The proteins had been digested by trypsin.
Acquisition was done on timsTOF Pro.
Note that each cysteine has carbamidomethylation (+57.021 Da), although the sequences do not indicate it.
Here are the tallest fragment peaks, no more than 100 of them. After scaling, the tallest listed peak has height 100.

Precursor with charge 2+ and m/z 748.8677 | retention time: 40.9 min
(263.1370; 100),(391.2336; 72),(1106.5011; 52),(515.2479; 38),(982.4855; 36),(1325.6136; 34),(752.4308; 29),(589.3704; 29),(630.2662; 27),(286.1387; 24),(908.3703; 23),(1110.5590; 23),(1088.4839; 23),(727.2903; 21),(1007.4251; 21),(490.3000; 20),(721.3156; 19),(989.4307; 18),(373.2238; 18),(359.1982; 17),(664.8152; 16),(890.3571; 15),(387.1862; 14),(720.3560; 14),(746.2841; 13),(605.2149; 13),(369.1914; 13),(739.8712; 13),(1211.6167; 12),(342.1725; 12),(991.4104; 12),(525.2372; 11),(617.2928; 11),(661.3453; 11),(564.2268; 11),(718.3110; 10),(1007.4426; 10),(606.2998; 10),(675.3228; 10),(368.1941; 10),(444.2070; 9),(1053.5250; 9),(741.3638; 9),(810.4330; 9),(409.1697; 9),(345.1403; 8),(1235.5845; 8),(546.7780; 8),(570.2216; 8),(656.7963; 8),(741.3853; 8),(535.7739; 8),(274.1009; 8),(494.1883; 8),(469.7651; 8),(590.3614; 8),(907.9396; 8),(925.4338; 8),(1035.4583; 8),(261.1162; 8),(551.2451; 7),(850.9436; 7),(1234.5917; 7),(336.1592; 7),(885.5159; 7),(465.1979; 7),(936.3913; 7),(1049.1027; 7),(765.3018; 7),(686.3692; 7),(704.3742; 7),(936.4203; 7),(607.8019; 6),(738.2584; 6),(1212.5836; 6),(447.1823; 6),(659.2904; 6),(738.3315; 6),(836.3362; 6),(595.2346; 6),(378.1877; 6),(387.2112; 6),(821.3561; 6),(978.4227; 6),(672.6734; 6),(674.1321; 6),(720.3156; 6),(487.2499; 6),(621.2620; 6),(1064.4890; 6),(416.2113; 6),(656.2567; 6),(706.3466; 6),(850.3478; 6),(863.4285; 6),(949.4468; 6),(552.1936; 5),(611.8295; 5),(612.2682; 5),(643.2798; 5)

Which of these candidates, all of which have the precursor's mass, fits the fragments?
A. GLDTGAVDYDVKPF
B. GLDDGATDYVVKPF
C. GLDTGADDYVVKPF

Candidate C. Number of matched b and y ions: 16 for A, 14 for B and 19 for C.

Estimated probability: 0.99
Peak labels:
263.1370 y2
274.1009 int. DTG
286.1387 b3
345.1403 int. DTGA
373.2238 y3-H2O
387.1862 b4
391.2336 y3
416.2113 a5
444.2070 b5
487.2499 a6
490.3000 y4
515.2479 b6
546.7780 y10-H2O++
589.3704 y5
606.2998 y11++
612.2682 b7-H2O
630.2662 b7
720.3560 y13++
727.2903 b8-H2O
739.8712 precursor-H2O++
752.4308 y6
890.3571 b9-H2O
908.3703 b9
982.4855 y8
989.4307 b10-H2O
1007.4251 b10
1053.5250 y9
1088.4839 b11-H2O
1106.5011 b11
1110.5590 y10
1234.5917 b12
1235.5845 b12 13C